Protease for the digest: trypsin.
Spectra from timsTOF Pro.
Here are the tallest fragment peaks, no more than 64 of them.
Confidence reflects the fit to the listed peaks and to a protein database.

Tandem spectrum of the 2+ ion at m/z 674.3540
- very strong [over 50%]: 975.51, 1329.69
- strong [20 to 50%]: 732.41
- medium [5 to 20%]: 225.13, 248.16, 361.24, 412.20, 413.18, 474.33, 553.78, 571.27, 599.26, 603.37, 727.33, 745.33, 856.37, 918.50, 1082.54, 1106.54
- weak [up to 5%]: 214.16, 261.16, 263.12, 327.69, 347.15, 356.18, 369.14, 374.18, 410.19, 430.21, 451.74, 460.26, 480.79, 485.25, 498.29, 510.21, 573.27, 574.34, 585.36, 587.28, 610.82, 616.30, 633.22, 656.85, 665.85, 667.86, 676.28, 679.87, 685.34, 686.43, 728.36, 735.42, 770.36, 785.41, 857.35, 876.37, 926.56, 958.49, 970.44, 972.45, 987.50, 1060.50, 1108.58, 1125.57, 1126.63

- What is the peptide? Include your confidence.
  QLMGWEEILTK
Chance of being right: 0.99

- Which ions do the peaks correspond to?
  y8 at 975.51, y6 at 732.41, y9 at 1106.54, y7 at 918.50, y5 at 603.37, b6-H2O at 727.33, y9^2+ at 553.78, y3 at 361.24, b5-NH3 at 599.26, b4-NH3 at 413.18, b7-H2O at 856.37, y2 at 248.16, b9-H2O at 1082.54, b4-H2O at 412.20, b6 at 745.33, y4 at 474.33, b4 at 430.21, y8-NH3 at 958.49, b8-NH3 at 970.44, parent-NH3^2+ at 665.85, a2 at 214.16, b7-NH3 at 857.35, b5 at 616.30, y5-H2O at 585.36

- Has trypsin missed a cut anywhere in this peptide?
  No site was missed.